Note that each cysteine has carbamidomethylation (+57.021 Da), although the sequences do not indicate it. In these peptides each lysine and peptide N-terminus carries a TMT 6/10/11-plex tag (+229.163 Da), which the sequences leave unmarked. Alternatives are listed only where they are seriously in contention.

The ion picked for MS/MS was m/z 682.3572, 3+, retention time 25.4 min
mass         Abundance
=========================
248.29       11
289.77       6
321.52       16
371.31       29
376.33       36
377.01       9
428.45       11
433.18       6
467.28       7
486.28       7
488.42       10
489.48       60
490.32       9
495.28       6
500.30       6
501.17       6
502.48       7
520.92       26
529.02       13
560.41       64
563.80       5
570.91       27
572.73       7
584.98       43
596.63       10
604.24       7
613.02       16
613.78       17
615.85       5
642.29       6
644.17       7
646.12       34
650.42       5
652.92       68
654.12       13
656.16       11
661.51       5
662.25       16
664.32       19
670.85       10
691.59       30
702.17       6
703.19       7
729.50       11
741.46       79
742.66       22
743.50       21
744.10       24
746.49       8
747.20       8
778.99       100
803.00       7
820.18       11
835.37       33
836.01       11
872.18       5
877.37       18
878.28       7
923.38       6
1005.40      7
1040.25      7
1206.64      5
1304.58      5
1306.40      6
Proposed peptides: {"AGHM(ox)VPSDQGEMALK": "99%"}
Molecular formula: C81[13C]8H147N21[15N]2O27S2; Share of listed intensity explained: 60%; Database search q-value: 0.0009; Organism: Mus musculus
Annotated peaks: [(248.29, "b3 2+"), (371.31, "b5 2+"), (376.33, "y1"), (467.28, "a3"), (489.48, "y2"), (490.32, "y2 iso1"), (495.28, "b3"), (520.92, "b8 2+"), (560.41, "y3"), (584.98, "b9 2+"), (613.78, "b10 2+"), (642.29, "b4"), (652.92, "y10 2+"), (691.59, "y4"), (741.46, "b5"), (742.66, "b5 iso1"), (778.99, "b13 2+"), (835.37, "b14 2+"), (877.37, "y6"), (878.28, "y6 iso1"), (1304.58, "y10")]

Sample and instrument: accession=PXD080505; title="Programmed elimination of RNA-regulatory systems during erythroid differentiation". Organisms in this study: Homo sapiens and Mus musculus. Sorted reticulocytes lysed in urea, reduced/alkylated, chloroform-methanol precipitated, Trypsin/LysC digested, TMT labeled, pooled, basic pH reversed-phase fractionated (12 fractions), nanoLC on Accucore C18, Orbitrap Lumos/Ascend with FAIMS in SPS-MS3 mode. The sample: material: sorted blood reticulocytes; method: TMT multiplexed, SPS-MS3 with FAIMS; fraction: BPRP fraction 12. The enzyme used for digestion was trypsin. Fragmentation | CID. Fragments were measured at unit resolution, so match them within 0.5 m/z.